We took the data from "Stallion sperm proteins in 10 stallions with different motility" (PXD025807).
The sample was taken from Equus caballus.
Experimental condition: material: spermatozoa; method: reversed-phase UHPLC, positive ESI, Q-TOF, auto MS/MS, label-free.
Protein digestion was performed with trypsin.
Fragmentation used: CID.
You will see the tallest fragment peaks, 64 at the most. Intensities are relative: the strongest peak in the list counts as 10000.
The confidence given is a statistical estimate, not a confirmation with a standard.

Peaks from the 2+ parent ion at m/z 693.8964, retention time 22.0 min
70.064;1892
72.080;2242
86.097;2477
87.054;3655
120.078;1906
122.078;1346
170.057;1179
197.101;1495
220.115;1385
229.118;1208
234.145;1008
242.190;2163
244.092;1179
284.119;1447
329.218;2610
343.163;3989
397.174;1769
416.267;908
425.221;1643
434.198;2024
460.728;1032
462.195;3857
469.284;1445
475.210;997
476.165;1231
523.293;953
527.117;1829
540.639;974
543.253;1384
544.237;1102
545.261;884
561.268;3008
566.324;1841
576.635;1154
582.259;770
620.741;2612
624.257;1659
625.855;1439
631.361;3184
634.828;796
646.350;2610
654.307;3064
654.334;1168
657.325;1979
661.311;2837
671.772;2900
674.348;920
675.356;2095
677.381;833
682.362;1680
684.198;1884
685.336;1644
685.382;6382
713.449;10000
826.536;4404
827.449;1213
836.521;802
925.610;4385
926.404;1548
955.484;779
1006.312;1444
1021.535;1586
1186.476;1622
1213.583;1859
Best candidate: FANEVIPVTVAVK 90%
Chemical formula: C65H107N15O18; Calculated monoisotopic mass: 1385.7919 Da; Matched intensity: 44%; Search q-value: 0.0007; Organism: Equus caballus; Neutral mass: 1385.778 Da; Residues the ladder does not order: F1-E4, P7-K13
Peaks accounted for: P immonium = 70.064; V immonium = 72.080; L/I immonium = 86.097; N immonium = 87.054; int(NEV) = 343.163; a4 = 434.198; b4 = 462.195; b5-H2O = 543.253; b5-NH3 = 544.237; b5 = 561.268; a6 = 646.350; b6-NH3 = 657.325; b6 = 674.348; precursor-NH3^2 = 685.382; y7 = 713.449; y8 = 826.536; y9 = 925.610